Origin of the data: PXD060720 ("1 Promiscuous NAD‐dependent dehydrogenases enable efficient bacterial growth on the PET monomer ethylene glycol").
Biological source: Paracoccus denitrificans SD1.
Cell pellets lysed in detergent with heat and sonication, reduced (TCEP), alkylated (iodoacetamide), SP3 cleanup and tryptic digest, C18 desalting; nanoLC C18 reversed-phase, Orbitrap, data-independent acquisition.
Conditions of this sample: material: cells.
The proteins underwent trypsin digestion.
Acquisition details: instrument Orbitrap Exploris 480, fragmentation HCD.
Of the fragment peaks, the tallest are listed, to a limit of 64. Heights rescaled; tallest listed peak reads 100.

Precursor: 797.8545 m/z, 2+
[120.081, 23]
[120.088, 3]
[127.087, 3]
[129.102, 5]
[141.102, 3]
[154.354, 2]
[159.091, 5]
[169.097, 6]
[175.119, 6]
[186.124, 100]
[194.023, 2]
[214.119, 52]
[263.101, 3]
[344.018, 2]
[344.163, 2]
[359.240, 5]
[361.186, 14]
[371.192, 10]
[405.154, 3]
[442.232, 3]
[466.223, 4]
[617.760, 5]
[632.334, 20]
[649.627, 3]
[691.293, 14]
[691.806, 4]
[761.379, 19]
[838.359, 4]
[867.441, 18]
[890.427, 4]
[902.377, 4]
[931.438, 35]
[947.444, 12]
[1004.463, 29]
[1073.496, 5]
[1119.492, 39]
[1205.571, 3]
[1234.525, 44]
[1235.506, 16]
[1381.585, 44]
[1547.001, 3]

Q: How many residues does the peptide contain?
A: Residues: 15.

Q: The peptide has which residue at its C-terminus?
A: Arginine (R)

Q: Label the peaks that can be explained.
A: 175.12 -> y1 +R, 359.24 -> y3 +AL, 632.33 -> y6 +GSE, 761.38 -> y7 +E, 890.43 -> y8 +E, 947.44 -> y9 +G, 1004.46 -> y10 +G, 1119.49 -> y11 +N(+0.98), 1234.53 -> y12 +D, 617.76 -> y12^2, 1381.59 -> y13 +F, 691.29 -> y13^2, 214.12 -> b2 +NV, 361.19 -> b3 +F, 344.16 -> b3-NH3, 186.12 -> a2, 263.10 -> int. FD, 120.08 -> immonium F

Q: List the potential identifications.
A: NVFDN(+0.98)GGEEGSEALR (prob. 99%)

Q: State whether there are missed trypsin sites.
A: No, none.

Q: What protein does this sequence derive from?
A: Glutamate--putrescine ligase (Pden_3702, A1B8C5), residues 265 to 279.